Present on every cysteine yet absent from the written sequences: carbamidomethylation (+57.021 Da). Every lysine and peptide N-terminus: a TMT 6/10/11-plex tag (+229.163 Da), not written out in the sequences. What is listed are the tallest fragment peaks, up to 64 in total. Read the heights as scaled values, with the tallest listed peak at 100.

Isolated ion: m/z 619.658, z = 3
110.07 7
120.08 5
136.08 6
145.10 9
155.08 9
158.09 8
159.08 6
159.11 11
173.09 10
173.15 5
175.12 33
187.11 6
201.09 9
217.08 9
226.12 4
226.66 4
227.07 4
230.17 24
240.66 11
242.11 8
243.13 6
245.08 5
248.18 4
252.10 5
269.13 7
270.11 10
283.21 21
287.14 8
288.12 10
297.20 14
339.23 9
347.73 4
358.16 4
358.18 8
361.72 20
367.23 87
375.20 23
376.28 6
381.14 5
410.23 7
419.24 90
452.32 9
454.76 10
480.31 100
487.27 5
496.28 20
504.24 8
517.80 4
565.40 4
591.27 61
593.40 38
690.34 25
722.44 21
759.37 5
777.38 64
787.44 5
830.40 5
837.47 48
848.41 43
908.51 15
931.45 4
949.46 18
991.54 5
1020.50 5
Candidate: HLLEN(deam)ATASVSEAER, 99%
Mods: deamidation on N5
Elemental formula: C75[13C]4H130N21[15N]O29
Matched intensity: 91%
Cleavages seen: 13 of 14
Ion assignments:
110.07 7 immonium H
120.08 5 ?
136.08 6 ?
145.10 9 int(AT-CO)
155.08 9 int(AT-H2O)
158.09 8 y(1)-NH3
159.08 6 int(AS)
159.11 11 int(SV-CO)
173.09 10 int(AT)
173.15 5 ?
175.12 33 y(1)
187.11 6 int(SV)
201.09 9 int(EA)
217.08 9 int(SE)
226.12 4 ?
226.66 4 ?
227.07 4 int(EN(deam)-H2O)
230.17 24 intact tag
240.66 11 b(2) 2+
242.11 8 ?
243.13 6 int(LE)
245.08 5 int(EN(deam))
248.18 4 ?
252.10 5 ?
269.13 7 ?
270.11 10 int(N(deam)AT-H2O)
283.21 21 ?
287.14 8 y(2)-NH3
288.12 10 int(N(deam)AT)
297.20 14 b(3) 2+
339.23 9 a(1)
347.73 4 ?
358.16 4 int(LEN(deam))
358.18 8 y(3)-NH3
361.72 20 b(4) 2+
367.23 87 b(1)
375.20 23 y(3)
376.28 6 ?
381.14 5 ?
410.23 7 b(5)-H2O 2+
419.24 90 b(5) 2+
452.32 9 a(2)
454.76 10 b(6) 2+
480.31 100 b(2)
487.27 5 ?
496.28 20 b(7)-H2O 2+
504.24 8 y(4)
517.80 4 ?
565.40 4 a(3)
591.27 61 y(5)
593.40 38 b(3)
690.34 25 y(6)
722.44 21 b(4)
759.37 5 y(7)-H2O
777.38 64 y(7)
787.44 5 ?
830.40 5 y(8)-H2O
837.47 48 b(5)
848.41 43 y(8)
908.51 15 b(6)
931.45 4 y(9)-H2O
949.46 18 y(9)
991.54 5 b(7)-H2O
1020.50 5 y(10)

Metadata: Derived from Mus musculus. Sample details: strain: C57BL/6J; material: pancreatic islets.